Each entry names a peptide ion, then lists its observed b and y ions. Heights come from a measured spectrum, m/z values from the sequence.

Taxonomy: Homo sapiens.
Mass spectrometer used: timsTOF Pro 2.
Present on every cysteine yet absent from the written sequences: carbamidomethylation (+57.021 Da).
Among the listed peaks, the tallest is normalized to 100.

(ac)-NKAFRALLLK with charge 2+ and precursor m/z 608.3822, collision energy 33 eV
373.281|56 [y3+]
486.365|72 [y4+]
557.402|72 [y5+]
659.362|66 [b5+]
730.399|37 [b6+]
843.484|100 [b7+]
931.609|94 [y8+]
956.568|59 [b8+]
1069.652|18 [b9+]

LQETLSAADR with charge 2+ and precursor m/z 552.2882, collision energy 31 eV
242.150|9 [b2+]
290.146|15 [y2+]
361.183|8 [y3+]
371.193|25 [b3+]
432.220|21 [y4+]
472.240|9 [b4+]
519.252|10 [y5+]
585.324|8 [b5+]
632.336|27 [y6+]
672.356|27 [b6+]
733.384|26 [y7+]
862.427|100 [y8+]
990.485|13 [y9+]

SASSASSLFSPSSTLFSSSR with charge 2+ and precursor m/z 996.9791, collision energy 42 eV
436.215|22 [y4+]
491.210|61 [b6+]
578.242|100 [b7+]
691.326|52 [b8+]
797.415|52 [y7+]
1068.532|98 [y10+]
1155.564|98 [y11+]
1302.632|80 [y12+]
1589.781|52 [y15+]

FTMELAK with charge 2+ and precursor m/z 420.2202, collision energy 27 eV
147.113|54 [y1+]
218.150|20 [y2+]
249.123|46 [b2+]
331.234|27 [y3+]
460.277|100 [y4+]
591.317|68 [y5+]
692.365|30 [y6+]

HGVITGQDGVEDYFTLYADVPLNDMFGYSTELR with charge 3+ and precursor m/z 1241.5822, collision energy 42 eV
288.203|38 [y2+]
407.240|36 [b4+]
417.246|14 [y3+]
508.288|29 [b5+]
518.293|14 [y4+]
605.325|97 [y5+]
686.312|42 [b13++]
693.368|15 [b7+]
768.389|15 [y6+]
771.867|53 [y13++]
821.401|55 [y14++]
825.410|73 [y7+]
866.912|66 [b16++]
878.914|36 [y15++]
948.444|15 [b17++]
972.479|38 [y8+]
983.963|27 [b18++]
995.964|18 [y17++]
1041.476|100 [b19++]
1052.506|15 [y18++]
1091.010|59 [b20++]
1093.527|58 [b11+]
1103.519|16 [y9+]
1176.564|47 [y20++]
1310.614|15 [b24++]
1332.589|16 [y11+]
1371.618|14 [b13+]
1376.134|52 [b25++]
1449.668|34 [b26++]
1478.179|55 [b27++]
1518.686|34 [b14+]
1542.726|34 [y13+]
1559.711|32 [b28++]
1619.734|14 [b15+]
1641.794|77 [y14+]

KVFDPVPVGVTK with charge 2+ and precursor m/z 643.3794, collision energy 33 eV
248.160|29 [y2+]
375.239|19 [b3+]
404.250|55 [y4+]
490.266|50 [b4+]
503.319|6 [y5+]
587.319|6 [b5+]
600.372|31 [y6+]
686.387|6 [b6+]
699.440|6 [y7+]
796.493|100 [y8+]
882.508|12 [b8+]
911.520|13 [y9+]
939.530|6 [b9+]
1038.598|30 [b10+]
1058.588|67 [y10+]
1157.656|41 [y11+]

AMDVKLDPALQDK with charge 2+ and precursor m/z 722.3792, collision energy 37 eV
262.140|69 [y2+]
318.112|38 [b3+]
390.198|86 [y3+]
417.180|51 [b4+]
503.282|81 [y4+]
658.359|100 [b6+]
671.372|99 [y6+]
773.386|93 [b7+]
786.399|34 [y7+]
899.483|73 [y8+]
941.476|30 [b9+]
1027.578|89 [y9+]
1054.560|57 [b10+]
1126.647|30 [y10+]
1182.619|51 [b11+]
1241.674|39 [y11+]
1297.646|66 [b12+]

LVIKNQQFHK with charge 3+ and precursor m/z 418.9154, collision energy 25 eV
284.172|23 [y2+]
431.240|18 [y3+]
465.251|36 [y7++]
521.793|46 [y8++]
559.299|34 [y4+]
568.382|15 [b5+]
571.327|25 [y9++]
687.357|17 [y5+]
801.400|100 [y6+]
929.495|35 [y7+]
1042.579|41 [y8+]

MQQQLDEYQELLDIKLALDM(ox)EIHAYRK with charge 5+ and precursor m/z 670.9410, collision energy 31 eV
388.165|34 [b3+]
516.224|76 [b4+]
532.271|99 [y8++]
537.314|42 [y4+]
589.785|70 [y9++]
629.308|100 [b5+]
646.327|68 [y10++]
674.373|49 [y5+]
681.845|66 [y11++]
738.387|14 [y12++]
787.457|58 [y6+]
858.977|34 [y14++]
873.377|54 [b7+]
916.490|73 [y15++]
973.032|14 [y16++]
1029.574|58 [y17++]
1063.535|55 [y8+]
1178.562|18 [y9+]
1239.657|75 [y20++]
1293.542|32 [b10+]

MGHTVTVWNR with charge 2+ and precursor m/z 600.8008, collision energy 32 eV
289.162|11 [y2+]
326.128|10 [b3+]
427.176|28 [b4+]
475.241|23 [y3+]
526.244|62 [b5+]
574.310|100 [y4+]
675.357|45 [y5+]
774.426|59 [y6+]
875.473|23 [y7+]
1069.554|67 [y9+]